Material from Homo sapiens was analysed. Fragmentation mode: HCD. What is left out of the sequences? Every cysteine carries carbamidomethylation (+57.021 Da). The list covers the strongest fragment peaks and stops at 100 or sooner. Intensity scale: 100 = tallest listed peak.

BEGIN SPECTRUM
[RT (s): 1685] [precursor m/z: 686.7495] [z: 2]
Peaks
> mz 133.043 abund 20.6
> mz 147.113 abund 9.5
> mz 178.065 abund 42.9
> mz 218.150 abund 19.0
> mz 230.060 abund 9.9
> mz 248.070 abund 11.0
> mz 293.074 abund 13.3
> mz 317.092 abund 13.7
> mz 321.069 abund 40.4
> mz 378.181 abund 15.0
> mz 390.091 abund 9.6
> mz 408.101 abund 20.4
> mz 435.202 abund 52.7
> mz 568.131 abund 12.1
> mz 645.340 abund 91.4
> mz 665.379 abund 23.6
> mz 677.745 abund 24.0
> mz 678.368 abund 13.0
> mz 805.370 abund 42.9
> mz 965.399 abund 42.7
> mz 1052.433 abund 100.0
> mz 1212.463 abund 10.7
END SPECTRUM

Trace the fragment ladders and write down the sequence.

The neutral mass of the precursor (m/z 686.7495, 2+) is 1371.484 Da.

The y ladder begins at 19.018 (water plus a proton) and is read from the C-terminus:
y1 147.113: +128.095 = K
y2 218.150: +71.037 = A
y3 378.181: +160.031 = C(+57.02)
y4 435.202: +57.021 = G
y6 645.340: +210.138 = perhaps L/I + P (order unknown)
y7 805.370: +160.030 = C(+57.02)
y8 965.399: +160.029 = C(+57.02)
y9 1052.433: +87.034 = S
y10 1212.463: +160.030 = C(+57.02)
MH+ exceeds the last y ion by 160.03, corresponding to C(+57.02)

Beginning at a proton (1.007), read the b ions from the N-terminus:
b2 321.069: +320.062 = maybe C(+57.02) + C(+57.02)
b3 408.101: +87.032 = S
b4 568.131: +160.030 = C(+57.02)

That gives CCSCC[210.138]GCAK; these steps do not settle the rest.

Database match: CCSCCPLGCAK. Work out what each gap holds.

PL accounts for the 210.138 gap (calc. 210.137).
Calculated mass 1371.486 Da; observed 1371.484 Da.

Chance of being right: 0.99
Annotation: a1 at 133.043; y1 at 147.113; y2 at 218.150; int. CS-H2O at 230.060; int. CS at 248.070; a2 at 293.074; b2 at 321.069; y3 at 378.181; b3-H2O at 390.091; b3 at 408.101; y4 at 435.202; b4 at 568.131; y6 at 645.340; prec-H2O 2+ at 677.745; y7 at 805.370; y8 at 965.399; y9 at 1052.433; y10 at 1212.463